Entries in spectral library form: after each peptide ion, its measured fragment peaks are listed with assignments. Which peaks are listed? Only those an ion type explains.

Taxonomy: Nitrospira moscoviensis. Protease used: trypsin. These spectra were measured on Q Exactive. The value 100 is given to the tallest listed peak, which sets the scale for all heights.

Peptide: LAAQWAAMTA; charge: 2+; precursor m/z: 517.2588
74.06	100	imm. T
84.04	8	imm. Q-NH3
86.10	88	imm. L/I
90.06	19	y1
101.07	13	imm. Q
104.05	64	imm. M
115.09	5	AA-CO internal
143.08	6	AA internal
157.13	31	a2
159.09	8	imm. W
173.09	20	y2-H2O
185.13	37	b2
191.10	88	y2
200.10	20	AQ internal
203.08	6	AM internal
205.10	6	MT-CO internal
233.09	13	MT internal
256.16	11	b3
258.12	9	WA internal
271.14	13	AAQ internal
304.13	17	y3-H2O
315.14	5	QW internal
329.16	15	WAA internal
375.17	11	y4-H2O
384.22	8	b4
386.18	9	AQW internal
446.20	6	y5-H2O
457.22	9	AAQW internal
553.27	5	b5-NH3
570.30	5	b5
624.31	4	b6-NH3
641.34	7	b6
712.38	7	b7
Probability correct: 99%